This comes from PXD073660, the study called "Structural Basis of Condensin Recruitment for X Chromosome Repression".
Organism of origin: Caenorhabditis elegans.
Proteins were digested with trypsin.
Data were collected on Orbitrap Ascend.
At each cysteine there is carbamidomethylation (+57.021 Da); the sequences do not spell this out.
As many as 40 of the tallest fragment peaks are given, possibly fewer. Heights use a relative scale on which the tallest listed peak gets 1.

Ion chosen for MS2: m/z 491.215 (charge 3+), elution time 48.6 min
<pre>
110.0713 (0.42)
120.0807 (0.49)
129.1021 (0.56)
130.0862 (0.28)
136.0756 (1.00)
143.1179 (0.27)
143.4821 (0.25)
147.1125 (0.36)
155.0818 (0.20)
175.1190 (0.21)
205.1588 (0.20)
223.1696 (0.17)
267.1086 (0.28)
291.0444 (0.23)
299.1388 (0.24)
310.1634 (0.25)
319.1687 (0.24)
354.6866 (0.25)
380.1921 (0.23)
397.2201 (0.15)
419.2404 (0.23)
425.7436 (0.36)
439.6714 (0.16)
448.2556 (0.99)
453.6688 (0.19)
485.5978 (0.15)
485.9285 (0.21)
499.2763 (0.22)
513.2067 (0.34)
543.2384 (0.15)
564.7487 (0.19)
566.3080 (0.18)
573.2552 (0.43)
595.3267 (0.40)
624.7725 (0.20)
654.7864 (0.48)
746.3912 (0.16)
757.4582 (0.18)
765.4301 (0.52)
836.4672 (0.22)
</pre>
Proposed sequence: YYVAQENFPFR with a calcium ion in place of two protons (+37.947 Da); the site is not settled
P(correct): 90%
Observed mass: 1470.623 Da
Identified fragments: y1 (175.1190) | y3 (419.2404) | y4 (566.3080) | y9^2 (573.2552) | y10^2 (654.7864) | a2 (299.1388) | imm F (120.0807) | imm Y (136.0756)